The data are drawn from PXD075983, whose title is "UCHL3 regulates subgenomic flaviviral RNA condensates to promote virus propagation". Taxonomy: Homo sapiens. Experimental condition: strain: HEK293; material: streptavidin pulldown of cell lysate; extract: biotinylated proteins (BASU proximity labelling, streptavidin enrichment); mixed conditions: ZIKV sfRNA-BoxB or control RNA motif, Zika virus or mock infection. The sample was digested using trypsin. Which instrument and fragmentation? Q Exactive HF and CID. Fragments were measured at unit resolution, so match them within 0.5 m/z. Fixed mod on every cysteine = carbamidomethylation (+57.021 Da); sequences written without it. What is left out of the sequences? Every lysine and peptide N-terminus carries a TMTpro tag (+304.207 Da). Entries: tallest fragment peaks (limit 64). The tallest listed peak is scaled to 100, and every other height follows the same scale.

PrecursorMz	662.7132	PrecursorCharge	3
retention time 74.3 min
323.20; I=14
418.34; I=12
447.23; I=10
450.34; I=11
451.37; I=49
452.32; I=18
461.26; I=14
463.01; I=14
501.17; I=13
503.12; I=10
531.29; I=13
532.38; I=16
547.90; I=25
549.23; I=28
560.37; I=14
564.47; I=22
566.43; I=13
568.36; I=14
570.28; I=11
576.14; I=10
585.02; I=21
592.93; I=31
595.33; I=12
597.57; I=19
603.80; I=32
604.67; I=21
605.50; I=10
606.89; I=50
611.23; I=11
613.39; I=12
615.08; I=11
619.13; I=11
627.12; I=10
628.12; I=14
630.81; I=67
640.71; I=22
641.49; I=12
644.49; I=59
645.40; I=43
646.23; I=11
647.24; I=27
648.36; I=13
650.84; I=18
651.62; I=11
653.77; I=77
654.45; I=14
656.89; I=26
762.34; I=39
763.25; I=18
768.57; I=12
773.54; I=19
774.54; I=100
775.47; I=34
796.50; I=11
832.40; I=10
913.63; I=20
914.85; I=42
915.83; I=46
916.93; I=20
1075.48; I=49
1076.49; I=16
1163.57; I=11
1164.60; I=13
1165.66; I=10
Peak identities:
- y1 +K, 451.37
- y2 +L, 564.47
- y4 +PL, 774.54
- b2 +GV, 461.26
- b3 +A, 532.38
- b4 +D, 647.24
- b5 +D, 762.34
- b8 +QGQ, 1075.48
- b9 2+ +H, 606.89
- b12 2+ +PLL, 768.57
- precursor-H2O 3+, 656.89
- y1 M+1, 452.32
- b4 M+1, 648.36
- b5 M+1, 763.25
- y4 M+1, 775.47
- b8 M+1, 1076.49
Sequence: GVADDQGQHPLLK
How sure: near certain, 99%
PTMs: only the fixed ones | Theoretical neutral mass: 1985.1191 Da | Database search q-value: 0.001 | Taxon: Homo sapiens | Measured neutral mass: 1985.118 Da | Residues the ladder does not order: G1-V2, Q6-Q8, P10-L11